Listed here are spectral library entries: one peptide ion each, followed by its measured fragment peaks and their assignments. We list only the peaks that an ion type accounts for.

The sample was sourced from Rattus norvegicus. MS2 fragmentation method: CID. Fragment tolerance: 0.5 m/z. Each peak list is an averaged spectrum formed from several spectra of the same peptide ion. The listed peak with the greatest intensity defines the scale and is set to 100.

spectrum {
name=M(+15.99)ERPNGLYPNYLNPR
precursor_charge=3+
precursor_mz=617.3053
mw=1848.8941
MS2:
1) 136.07 ... 9.1 = imm Y
2) 175.13 ... 1.2 = y1
3) 272.17 ... 5.0 = y2
4) 351.13 ... 2.4 = b6++
5) 386.20 ... 6.7 = y3
6) 407.67 ... 3.4 = b7++
7) 433.13 ... 2.4 = b3
8) 437.23 ... 41.3 = y7++
9) 499.30 ... 13.0 = y4
10) 518.73 ... 9.5 = y8++
11) 645.30 ... 4.6 = y5-NH3
12) 662.30 ... 20.8 = y5
13) 701.30 ... 12.6 = b6
14) 776.43 ... 23.7 = y6
15) 787.37 ... 13.5 = y13++
16) 814.37 ... 44.2 = b7
17) 856.33 ... 10.2 = y7-NH3
18) 873.37 ... 100.0 = y7
19) 960.43 ... 2.4 = b8-NH3
20) 1036.40 ... 6.8 = y8
}
Confidence: 99%

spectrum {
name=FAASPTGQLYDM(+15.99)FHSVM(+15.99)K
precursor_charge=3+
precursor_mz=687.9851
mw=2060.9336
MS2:
1) 191.13 ... 22.5 = a2
2) 219.13 ... 43.2 = b2
3) 288.17 ... 2.8 = b6++
4) 290.17 ... 16.9 = b3
5) 294.17 ... 5.4 = y2
6) 349.20 ... 5.6 = a4
7) 359.20 ... 10.1 = b4-H2O
8) 377.20 ... 13.7 = b4
9) 393.23 ... 3.1 = y3
10) 480.27 ... 12.3 = y4
11) 617.33 ... 6.3 = y5
12) 651.83 ... 3.5 = y10++
13) 744.33 ... 11.2 = y12++
14) 795.33 ... 9.4 = y13++
15) 834.37 ... 13.2 = y14-H2O++
16) 843.37 ... 100.0 = y14++
17) 886.90 ... 40.8 = y15++
18) 913.43 ... 8.9 = y16-H2O++
19) 922.43 ... 58.0 = y16++
20) 957.93 ... 13.5 = y17++
21) 1026.47 ... 17.7 = y8
22) 1189.53 ... 19.8 = y9
23) 1302.60 ... 11.1 = y10
}
Confidence: 99%

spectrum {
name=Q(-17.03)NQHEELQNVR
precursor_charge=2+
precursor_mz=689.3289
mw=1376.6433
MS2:
1) 175.13 ... 9.9 = y1
2) 226.10 ... 3.6 = b2
3) 274.20 ... 7.2 = y2
4) 354.17 ... 6.1 = b3
5) 371.23 ... 3.9 = y3-NH3
6) 388.23 ... 18.3 = y3
7) 463.23 ... 27.0 = a4
8) 474.20 ... 4.4 = b4-NH3
9) 491.23 ... 40.1 = b4
10) 499.27 ... 3.8 = y4-NH3
11) 503.77 ... 3.1 = y8-H2O++
12) 512.77 ... 53.2 = y8++
13) 516.30 ... 30.9 = y4
14) 567.83 ... 10.3 = y9-H2O++
15) 576.80 ... 5.0 = y9++
16) 592.27 ... 8.8 = a5
17) 620.27 ... 42.2 = b5
18) 629.40 ... 39.5 = y5
19) 740.43 ... 5.6 = y6-H2O
20) 749.27 ... 38.1 = b6
21) 758.47 ... 76.4 = y6
22) 862.40 ... 23.2 = b7
23) 887.53 ... 100.0 = y7
24) 990.47 ... 22.7 = b8
25) 1024.47 ... 30.7 = y8
26) 1104.53 ... 18.8 = b9
27) 1203.63 ... 18.2 = b10
}
Confidence: 99%